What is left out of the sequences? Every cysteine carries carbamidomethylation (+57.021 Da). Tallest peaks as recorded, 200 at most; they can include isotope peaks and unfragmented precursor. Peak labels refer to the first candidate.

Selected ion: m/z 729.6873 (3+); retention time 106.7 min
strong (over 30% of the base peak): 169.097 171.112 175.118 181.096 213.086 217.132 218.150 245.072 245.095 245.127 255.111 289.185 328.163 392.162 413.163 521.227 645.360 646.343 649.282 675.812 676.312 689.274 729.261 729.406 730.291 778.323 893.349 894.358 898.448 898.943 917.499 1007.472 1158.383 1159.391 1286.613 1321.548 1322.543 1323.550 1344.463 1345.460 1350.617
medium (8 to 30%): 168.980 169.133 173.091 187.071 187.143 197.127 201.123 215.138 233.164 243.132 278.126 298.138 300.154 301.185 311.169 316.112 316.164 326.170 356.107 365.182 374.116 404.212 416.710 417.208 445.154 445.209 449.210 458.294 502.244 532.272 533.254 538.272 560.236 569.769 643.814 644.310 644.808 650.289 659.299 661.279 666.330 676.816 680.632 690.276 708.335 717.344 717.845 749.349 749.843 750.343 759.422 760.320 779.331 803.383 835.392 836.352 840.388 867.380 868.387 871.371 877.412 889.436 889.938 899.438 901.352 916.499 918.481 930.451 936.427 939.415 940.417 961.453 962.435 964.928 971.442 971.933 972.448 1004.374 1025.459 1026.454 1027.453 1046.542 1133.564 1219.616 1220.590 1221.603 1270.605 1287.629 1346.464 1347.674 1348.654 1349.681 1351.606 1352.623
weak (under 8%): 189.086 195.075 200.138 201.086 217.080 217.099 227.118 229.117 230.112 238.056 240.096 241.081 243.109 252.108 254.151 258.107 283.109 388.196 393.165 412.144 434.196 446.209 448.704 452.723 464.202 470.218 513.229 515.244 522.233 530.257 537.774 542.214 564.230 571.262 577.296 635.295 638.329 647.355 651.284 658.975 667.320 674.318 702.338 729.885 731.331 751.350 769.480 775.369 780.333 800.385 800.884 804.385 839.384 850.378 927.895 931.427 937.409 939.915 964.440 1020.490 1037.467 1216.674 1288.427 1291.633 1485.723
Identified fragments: b(3) at 392.162; b(2)-CH4SO at 181.096; y(6) at 646.343; y(18)(2+) at 898.448; y(18)(2+) M+1 at 898.943; y(3) at 289.185; y(9) at 917.499; y(2) at 218.150; b(3)-CH4SO at 328.163; b(2) at 245.095; y(4) at 404.212; y(12) at 1220.590; y(14) at 1348.654; y(5) at 533.254; y(18)(2+) M+2 at 899.438; y(10) at 1046.542; y(11) at 1133.564; y(2)-NH3 at 201.123; y(12) M+1 at 1221.603; y(7) at 759.422; y(18)-H2O(2+) M+1 at 889.938; y(18)-H2O(2+) at 889.436; y(2)-H2O at 200.138; y(13) at 1291.633; y(20)(2+) at 1020.490; y(16)(2+) at 800.385; y(15) at 1485.723; y(16)(2+) M+1 at 800.884; b(6) at 702.338; b(7) at 839.384; b(8)(2+) at 448.704; a(2) at 217.099; b(6)-CH4SO at 638.329; y(5)-H2O at 515.244; b(3) M+1 at 393.165; b(11)(2+) at 571.262
Candidate sequences:
1. M(ox)PFPVNHGASSEGTLLQ(deam)DAAK [85%]
2. MP(ox)FPVNHGASSEGTLLQ(deam)DAAK [15%]
Positional isomers that this scan does not fully resolve.
Formula: C94H147N25O33S; Precursor mass error: +4.0 ppm; Bonds covered: 17 of 20; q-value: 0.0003

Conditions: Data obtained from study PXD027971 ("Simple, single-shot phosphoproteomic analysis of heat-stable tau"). The study's record names Macaca mulatta and Rattus norvegicus. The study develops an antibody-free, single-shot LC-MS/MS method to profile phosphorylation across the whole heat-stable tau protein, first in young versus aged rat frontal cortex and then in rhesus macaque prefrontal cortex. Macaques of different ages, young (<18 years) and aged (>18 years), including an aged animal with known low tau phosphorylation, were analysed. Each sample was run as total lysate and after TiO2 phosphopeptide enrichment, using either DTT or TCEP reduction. The sample: material: dorsolateral prefrontal cortex; time: 15.5 years of age; age group: young; extract: heat-stable fraction, total lysate (unenriched). Proteolysis: trypsin. These spectra were measured on Q Exactive.